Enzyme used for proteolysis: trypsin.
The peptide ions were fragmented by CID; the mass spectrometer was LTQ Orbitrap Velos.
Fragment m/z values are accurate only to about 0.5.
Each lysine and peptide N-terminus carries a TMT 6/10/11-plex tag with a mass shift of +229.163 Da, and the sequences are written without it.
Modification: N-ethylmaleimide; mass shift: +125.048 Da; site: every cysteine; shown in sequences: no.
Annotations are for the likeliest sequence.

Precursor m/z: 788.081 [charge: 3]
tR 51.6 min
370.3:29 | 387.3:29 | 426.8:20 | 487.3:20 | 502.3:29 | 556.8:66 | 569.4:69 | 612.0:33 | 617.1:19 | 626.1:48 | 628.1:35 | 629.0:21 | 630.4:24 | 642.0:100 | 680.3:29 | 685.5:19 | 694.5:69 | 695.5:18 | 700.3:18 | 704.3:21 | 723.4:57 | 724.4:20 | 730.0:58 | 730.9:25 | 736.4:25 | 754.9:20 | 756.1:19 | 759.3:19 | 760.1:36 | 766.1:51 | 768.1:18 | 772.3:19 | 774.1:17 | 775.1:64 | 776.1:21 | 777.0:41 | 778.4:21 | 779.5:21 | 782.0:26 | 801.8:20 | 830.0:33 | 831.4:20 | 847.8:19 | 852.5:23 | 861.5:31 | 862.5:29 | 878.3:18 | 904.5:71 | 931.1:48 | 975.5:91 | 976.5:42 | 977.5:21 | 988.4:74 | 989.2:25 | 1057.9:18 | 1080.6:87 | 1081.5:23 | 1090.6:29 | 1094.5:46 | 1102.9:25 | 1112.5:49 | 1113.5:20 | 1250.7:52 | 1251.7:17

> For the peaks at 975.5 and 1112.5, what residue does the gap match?
With a residue mass of 137.1, histidine (H) matches the gap of 137.0.

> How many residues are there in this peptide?
20 residues in total.

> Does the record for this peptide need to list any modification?
No modification to report.

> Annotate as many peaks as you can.
387.3 y3 +LVR
502.3 y4 +D
704.3 y6 +SD
904.5 y8 +EA
975.5 y9 +A
1112.5 y10 +H
556.8 y10(2+)
642.0 y12(2+) +GL
756.1 y14(2+) +ID
852.5 b6
426.8 b6(2+)
1080.6 b8 +ID
569.4 b9(2+) +G
1250.7 b10 +L
626.1 b10(2+)
694.5 b11(2+) +H
730.0 b12(2+) +A
830.0 b14(2+) +EA
931.1 b16(2+) +SD
988.4 b17(2+) +D
1094.5 b19(2+) +LV
685.5 b11-H2O(2+)
370.3 b5(2+) or y3-NH3
976.5 y9 13C
1081.5 b8 13C
1113.5 y10 13C
1251.7 b10 13C

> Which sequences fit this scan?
{"DGSHLIIDGLHAEASDDLVR": "almost certain"}

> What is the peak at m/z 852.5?
The ion b6 gives the peak at m/z 852.5; it corresponds to the first 6 residues (DGSHLI), charge 1+.

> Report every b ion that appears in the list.
b6, b8, b9, b10, b11, b12, b14, b16, b17 and b19.

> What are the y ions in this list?
y3, y4, y6, y8, y9, y10, y12 and y14.

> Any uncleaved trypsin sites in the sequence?
Count: 0.